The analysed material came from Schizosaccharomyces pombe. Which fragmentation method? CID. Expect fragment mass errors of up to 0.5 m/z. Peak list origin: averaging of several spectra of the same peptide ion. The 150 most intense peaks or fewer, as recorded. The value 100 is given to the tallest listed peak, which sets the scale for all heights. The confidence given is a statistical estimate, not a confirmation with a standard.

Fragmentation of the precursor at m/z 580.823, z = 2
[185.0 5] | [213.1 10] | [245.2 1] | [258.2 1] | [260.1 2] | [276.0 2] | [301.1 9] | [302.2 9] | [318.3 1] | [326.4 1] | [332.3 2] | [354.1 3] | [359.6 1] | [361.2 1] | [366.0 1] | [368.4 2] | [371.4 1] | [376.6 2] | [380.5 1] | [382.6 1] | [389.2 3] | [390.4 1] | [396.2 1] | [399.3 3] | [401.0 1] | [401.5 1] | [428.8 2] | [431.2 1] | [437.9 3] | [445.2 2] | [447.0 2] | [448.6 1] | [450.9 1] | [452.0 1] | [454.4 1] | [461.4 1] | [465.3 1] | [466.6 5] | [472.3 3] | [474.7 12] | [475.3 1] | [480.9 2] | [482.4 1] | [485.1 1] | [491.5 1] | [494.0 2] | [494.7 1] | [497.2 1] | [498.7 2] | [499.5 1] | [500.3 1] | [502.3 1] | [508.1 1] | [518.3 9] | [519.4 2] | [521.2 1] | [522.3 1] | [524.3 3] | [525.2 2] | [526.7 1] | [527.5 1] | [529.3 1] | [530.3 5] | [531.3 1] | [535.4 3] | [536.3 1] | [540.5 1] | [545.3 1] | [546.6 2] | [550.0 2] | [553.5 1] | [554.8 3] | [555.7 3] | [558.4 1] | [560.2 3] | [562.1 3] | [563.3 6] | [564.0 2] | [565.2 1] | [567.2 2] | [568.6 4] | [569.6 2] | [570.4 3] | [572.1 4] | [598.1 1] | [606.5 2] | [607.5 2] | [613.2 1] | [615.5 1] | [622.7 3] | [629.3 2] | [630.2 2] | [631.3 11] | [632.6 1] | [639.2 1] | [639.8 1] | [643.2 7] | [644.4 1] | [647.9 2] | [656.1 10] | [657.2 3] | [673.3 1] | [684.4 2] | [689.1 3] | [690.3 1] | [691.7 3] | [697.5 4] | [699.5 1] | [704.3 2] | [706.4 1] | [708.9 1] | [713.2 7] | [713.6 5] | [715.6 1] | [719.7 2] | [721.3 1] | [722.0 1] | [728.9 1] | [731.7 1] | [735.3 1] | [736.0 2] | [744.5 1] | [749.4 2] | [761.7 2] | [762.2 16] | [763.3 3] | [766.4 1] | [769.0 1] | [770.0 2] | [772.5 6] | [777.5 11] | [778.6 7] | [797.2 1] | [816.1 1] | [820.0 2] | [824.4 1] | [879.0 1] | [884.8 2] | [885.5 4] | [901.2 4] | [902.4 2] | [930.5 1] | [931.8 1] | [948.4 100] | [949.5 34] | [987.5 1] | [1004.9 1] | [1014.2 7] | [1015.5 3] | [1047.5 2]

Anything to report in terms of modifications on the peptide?
No, there is none to report.

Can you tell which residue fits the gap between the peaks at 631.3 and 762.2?
A difference of 130.9 is observed; it matches methionine (M), residue mass 131.0.

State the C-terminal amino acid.
K = lysine.

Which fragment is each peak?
{"948.4": "y7", "949.5": "y7 iso1", "762.2": "y6", "474.7": "y7(2+)", "631.3": "y5", "213.1": "b2", "518.3": "y4", "643.2": "b5", "772.5": "b6", "530.3": "b4", "185.0": "a2", "399.3": "b3", "389.2": "y3", "763.3": "y6 iso1", "260.1": "y2", "519.4": "y4 iso1", "531.3": "b4 iso1"}

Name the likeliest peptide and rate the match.
IVWMLEELK
Assignment confidence: 99%